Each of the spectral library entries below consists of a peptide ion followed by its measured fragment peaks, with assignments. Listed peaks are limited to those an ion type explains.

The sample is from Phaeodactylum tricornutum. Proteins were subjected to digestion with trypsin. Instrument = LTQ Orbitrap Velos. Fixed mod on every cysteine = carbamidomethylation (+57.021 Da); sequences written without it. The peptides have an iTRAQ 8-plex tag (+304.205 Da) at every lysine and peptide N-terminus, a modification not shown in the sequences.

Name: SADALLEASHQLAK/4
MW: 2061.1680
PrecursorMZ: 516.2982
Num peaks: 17
102.0550 13 imm E
258.1070 11 int(ADA)
305.2090 20 intact tag
450.7810 18 y5^2
451.3140 80 y1
494.2890 12 y6^2
522.3490 31 y2
529.8150 32 y7^2
578.3050 53 b3
585.3280 21 y8-18^2
594.3360 60 y8^2
635.4330 24 y3
649.3390 72 b4
650.8780 100 y9^2
707.4190 14 y10^2
714.3700 15 b11^2
762.4230 42 b5
P(correct): 0.99

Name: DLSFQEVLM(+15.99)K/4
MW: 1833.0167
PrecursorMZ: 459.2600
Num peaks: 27
101.0710 7 imm Q
201.1230 7 int(LS)
258.1080 15 int(QE)
267.6800 14 y2-64^2
276.1340 16 int(FQ)
299.6790 15 y2^2
305.2100 12 intact tag
324.2210 6 y3-64^2
356.2210 17 y3^2
357.1770 7 int(QEV)
405.1770 11 int(FQE)
420.2370 100 b1
451.3150 62 y1
492.2100 7 int(SFQE)
504.2460 6 int(FQEV)
505.3250 6 a2
525.3000 16 y6-18^2
533.3200 43 b2
598.3500 44 y2
602.3430 41 b3-18
620.3530 39 b3
647.4370 11 y3-64
711.4350 29 y3
767.4220 8 b4
810.5070 11 y4
939.5460 9 y5
1024.5190 11 b6
P(correct): 0.99